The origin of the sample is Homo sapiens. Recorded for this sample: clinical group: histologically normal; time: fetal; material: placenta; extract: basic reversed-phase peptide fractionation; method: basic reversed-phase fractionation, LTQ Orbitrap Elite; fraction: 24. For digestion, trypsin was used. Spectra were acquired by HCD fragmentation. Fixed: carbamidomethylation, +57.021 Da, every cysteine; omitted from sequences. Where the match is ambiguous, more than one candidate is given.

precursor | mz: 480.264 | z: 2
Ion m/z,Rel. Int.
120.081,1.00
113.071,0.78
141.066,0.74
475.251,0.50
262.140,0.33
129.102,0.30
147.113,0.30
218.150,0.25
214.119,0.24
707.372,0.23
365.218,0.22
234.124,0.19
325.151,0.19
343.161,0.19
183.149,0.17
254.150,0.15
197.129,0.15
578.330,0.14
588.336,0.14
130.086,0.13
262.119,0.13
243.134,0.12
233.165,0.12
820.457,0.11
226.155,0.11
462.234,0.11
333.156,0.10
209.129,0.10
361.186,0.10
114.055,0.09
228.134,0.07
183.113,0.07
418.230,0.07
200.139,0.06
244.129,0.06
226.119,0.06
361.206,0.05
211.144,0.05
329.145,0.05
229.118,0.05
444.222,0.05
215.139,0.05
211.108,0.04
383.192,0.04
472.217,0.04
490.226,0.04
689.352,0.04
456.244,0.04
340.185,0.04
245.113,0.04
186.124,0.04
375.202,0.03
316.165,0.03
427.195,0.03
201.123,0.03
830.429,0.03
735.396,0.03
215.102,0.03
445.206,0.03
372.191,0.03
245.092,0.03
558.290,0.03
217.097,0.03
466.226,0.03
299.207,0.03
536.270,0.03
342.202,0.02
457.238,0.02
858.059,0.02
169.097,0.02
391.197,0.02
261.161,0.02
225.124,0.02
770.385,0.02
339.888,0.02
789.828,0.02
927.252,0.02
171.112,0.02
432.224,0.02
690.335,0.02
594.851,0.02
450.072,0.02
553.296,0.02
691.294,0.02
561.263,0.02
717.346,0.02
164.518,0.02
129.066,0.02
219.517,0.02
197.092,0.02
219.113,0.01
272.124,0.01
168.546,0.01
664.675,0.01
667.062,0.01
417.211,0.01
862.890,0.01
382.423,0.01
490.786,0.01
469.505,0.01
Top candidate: [Acetyl]-PLEVNFAK - 0.99
Monoisotopic mass: 958.5124 Da; Cleavages seen: 6 of 7; Protein: Laminin subunit alpha-2 (LAMA2, P24043); Taxon: Homo sapiens; Stretches of unproven order: V4-N5
Fragment ions: 120.081 is Imm-F, 129.102 is y1-H2O, 130.086 is y1-NH3, 147.113 is y1, 200.139 is y2-H2O, 201.123 is y2-NH3, 218.150 is y2, 325.151 is int EVN-H2O, 333.156 is int NFA, 342.202 is int LEV, 343.161 is int EVN, 361.186 is int VNF, 365.218 is y3, 432.224 is int VNFA, 456.244 is int LEVN, 462.234 is y4-NH3, 490.226 is int EVNF, 578.330 is y5, 707.372 is y6, 820.457 is y7